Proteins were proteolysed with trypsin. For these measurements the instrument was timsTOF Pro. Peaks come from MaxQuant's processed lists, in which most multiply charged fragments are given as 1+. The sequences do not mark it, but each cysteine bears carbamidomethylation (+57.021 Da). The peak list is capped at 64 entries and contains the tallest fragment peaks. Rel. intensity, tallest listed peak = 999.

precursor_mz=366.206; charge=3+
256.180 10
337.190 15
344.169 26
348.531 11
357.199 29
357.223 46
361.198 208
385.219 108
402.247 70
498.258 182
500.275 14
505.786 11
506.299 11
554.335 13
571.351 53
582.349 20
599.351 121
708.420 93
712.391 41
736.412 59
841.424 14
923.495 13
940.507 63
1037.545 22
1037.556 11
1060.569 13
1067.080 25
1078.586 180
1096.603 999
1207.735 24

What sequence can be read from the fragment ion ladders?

From precursor m/z 366.206 and charge 3+, the neutral mass comes to 1095.596 Da.

y ions, from the C-terminus, starting at water plus a proton (19.018):
y2 361.198: +342.180 = a mass that would fit R + W
y3 498.258: +137.060 = H
y? 712.391: +214.133 = a mass that would fit L/I + T
y? 841.424: +129.033 = E
y? 940.507: +99.083 = V
Difference between MH+ and the last y ion: 156.10 = R

Reading from the N-terminal end, the b series starts at a proton (1.007):
b2 256.180: +255.173 = a mass that would fit R + V
b3 385.219: +129.039 = E
b? 599.351: +214.132 = a mass that would fit L/I + T
b? 736.412: +137.061 = H
Step from the last b ion to MH+ less water: 342.18 = a mass that would fit R + W

Putting the steps together: RVE[gap 214.132]H[gap 342.180]. This is not a full sequence.

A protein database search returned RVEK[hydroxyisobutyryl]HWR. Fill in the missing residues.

K[hydroxyisobutyryl] accounts for the 214.132 gap (calc. 214.132).
WR accounts for the 342.180 gap (calc. 342.180).
Calculated mass 1095.594 Da; observed 1095.596 Da.

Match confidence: fairly confident, 90%
Annotated peaks:
361.198,y(2)
498.258,y(3)
712.391,y(4)
841.424,y(5)
940.507,y(6)
256.180,b(2)
385.219,b(3)
599.351,b(4)
736.412,b(5)
344.169,y(2)-NH3
357.223,a(3)
708.420,a(5)
1096.603,parent